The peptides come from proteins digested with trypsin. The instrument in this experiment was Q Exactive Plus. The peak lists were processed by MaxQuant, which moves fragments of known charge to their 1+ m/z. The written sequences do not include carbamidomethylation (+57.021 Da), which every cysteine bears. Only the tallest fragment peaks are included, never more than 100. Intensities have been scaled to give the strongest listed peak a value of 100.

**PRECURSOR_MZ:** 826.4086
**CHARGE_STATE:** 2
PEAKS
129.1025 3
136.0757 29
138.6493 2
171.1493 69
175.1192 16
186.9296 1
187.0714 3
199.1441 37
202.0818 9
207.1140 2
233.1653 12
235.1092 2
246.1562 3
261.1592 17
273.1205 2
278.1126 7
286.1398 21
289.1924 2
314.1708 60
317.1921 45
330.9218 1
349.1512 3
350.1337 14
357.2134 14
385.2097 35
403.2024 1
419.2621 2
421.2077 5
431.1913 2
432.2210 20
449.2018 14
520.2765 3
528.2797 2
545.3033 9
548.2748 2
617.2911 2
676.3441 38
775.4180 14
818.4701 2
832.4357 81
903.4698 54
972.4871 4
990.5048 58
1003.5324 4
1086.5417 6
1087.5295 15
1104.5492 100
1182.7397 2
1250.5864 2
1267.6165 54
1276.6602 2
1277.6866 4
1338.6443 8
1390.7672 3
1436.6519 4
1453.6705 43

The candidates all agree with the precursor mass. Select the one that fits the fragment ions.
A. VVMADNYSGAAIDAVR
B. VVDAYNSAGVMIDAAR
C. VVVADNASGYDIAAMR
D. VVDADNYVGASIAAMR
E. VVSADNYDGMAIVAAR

Select B (VVDAYNSAGVMIDAAR).

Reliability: 99%
What each peak is:
1104.55 y11
832.44 y8
171.15 a2
314.17 b3
990.50 y10
903.47 y9
1267.62 y12
317.19 y3
1453.67 y14
676.34 y6
199.14 b2
385.21 b4
136.08 imm. Y
286.14 int. VDA
432.22 y4
175.12 y1
1087.53 y11-NH3
350.13 int. DAY
775.42 y7
449.20 int. VDAY
357.21 a4
202.08 int. NS
545.30 y5
1338.64 y13
278.11 int. YN
1086.54 y11-H2O
1436.65 y14-NH3
972.49 y10-H2O
187.07 int. DA
349.15 int. AYN
246.16 y2
520.28 a5
1250.59 y12-NH3
235.11 int. AY
273.12 int. NSA
548.27 b5
207.11 int. AY-CO
528.28 y5-NH3